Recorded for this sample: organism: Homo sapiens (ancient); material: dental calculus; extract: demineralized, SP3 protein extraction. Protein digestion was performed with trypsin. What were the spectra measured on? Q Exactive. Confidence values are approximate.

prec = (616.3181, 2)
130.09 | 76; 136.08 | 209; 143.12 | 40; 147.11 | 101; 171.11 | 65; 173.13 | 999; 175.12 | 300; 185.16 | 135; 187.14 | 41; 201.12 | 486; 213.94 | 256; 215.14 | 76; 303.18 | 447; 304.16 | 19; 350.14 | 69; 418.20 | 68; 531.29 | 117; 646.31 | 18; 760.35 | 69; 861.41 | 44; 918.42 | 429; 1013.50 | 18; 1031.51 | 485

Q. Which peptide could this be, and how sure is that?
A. TVLGTNDIDQR, very strong, 99%

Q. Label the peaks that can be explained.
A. int. LG-28 (143.12); int. LG (171.11); a2 (173.13); y1 (175.12); b2 (201.12); y2 (303.18); y3 (418.20); y4 (531.29); y5 (646.31); y6 (760.35); y7 (861.41); y8 (918.42); y9-18 (1013.50); y9 (1031.51)

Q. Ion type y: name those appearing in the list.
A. y1, y2, y3, y4, y5, y6, y7, y8 and y9.

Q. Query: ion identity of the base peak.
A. Identity of m/z 173.13: a2 - the first 2 residues (TV), charge 1+, minus CO.

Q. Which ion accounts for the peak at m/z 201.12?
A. m/z 201.12, ion b2, the first 2 residues (TV), charge 1+.